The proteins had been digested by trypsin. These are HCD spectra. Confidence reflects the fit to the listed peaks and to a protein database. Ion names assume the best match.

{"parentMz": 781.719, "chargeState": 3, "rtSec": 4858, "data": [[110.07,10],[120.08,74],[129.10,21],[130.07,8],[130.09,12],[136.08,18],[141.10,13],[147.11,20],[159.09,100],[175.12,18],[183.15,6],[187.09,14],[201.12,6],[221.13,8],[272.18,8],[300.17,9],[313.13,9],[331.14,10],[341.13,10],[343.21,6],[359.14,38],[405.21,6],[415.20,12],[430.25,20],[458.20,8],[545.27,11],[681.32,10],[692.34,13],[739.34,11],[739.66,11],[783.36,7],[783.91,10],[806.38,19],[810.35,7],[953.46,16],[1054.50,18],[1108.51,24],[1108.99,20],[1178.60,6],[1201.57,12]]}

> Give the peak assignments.
175.12 y1 +R
343.21 y3 +PA
545.27 y5 +DS
692.34 y6 +F
806.38 y7 +N
953.46 y8 +F
1054.50 y9 +T
1201.57 y10 +F
300.17 b2 +LW
415.20 b3 +D
272.18 a2
120.08 imm F
159.09 imm W

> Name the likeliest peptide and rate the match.
LWDVQTGTQLFTFNFDSPAR
Assignment confidence: 99%